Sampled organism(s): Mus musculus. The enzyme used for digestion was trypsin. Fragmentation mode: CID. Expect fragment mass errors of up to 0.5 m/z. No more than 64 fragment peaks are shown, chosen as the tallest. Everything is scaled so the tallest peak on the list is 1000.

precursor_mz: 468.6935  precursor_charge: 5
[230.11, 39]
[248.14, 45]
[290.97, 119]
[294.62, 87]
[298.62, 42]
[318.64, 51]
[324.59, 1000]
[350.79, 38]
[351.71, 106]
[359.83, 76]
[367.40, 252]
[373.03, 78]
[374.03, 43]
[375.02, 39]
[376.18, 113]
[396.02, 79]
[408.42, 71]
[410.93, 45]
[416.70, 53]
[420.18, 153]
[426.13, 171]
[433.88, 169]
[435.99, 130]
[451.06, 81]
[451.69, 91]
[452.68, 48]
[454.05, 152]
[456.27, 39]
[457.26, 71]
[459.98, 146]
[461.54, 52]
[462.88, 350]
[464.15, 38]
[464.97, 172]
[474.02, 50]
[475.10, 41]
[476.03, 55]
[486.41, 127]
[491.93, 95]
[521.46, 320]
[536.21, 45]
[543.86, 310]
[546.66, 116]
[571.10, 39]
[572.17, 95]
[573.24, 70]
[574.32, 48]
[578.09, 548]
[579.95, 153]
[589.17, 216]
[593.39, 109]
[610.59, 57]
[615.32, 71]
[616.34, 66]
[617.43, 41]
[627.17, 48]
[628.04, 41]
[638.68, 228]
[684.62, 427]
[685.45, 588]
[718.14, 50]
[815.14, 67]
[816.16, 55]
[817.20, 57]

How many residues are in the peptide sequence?
Peptide length = 14 residues.

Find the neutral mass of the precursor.
The calculation (m/z − 1.00728) × 5 returns 2338.431 Da.

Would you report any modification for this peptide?
Yes, it is modified: a TMT 6/10/11-plex tag on the N-terminus, a TMT 6/10/11-plex tag on K13 and a TMT 6/10/11-plex tag on K14.

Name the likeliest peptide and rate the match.
[TMT6plex]-RNSDLLLLVDTHK[TMT6plex]K[TMT6plex]
Match confidence: 0.99

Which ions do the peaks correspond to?
b4^2+ = 351.71, y2^2+ = 367.40, y1 = 376.18, y7^3+ = 433.88, y3^2+ = 435.99, b6^2+ = 464.97, y4^2+ = 486.41, b7^2+ = 521.46, y5^2+ = 543.86, b8^2+ = 578.09, y6^2+ = 593.39, b10^2+ = 684.62

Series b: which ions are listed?
b4, b6, b7, b8 and b10.

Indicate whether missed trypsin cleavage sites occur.
2 (after R1 and K13).